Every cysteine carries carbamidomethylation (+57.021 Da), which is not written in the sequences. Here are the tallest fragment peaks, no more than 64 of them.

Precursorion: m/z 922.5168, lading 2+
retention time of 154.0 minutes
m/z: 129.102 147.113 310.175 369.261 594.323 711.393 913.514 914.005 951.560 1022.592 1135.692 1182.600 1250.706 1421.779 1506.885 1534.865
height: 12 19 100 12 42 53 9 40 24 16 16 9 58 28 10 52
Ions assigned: 147.11 = y1+ +K, 310.18 = y2+ +Y, 594.32 = y5+ +NGI, 369.26 = b3+ +RVL, 951.56 = b9+, 1022.59 = b10+ +A, 1135.69 = b11+ +L, 1250.71 = b12+ +D, 1421.78 = b14+ +NG, 711.39 = b14++, 1534.87 = b15+ +I, 129.10 = y1-H2O+, 913.51 = precursor-H2O++, 914.01 = precursor-NH3++
Best candidate: RVLPSEGIVALDNGIYK 99%
Elemental formula: C83H138N22O25
Calculated mass: 1843.0203 Da
From protein: Acetolactate synthase (PP_1157, Q877U6)
Species: Pseudomonas putida
Precursor neutral mass: 1843.019 Da
Stretches of unproven order: R1-L3, P4-V9, N13-G14

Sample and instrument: The sample comes from Pseudomonas putida KT2440. Proteins were cut into peptides with trypsin. Spectra from LTQ Orbitrap XL.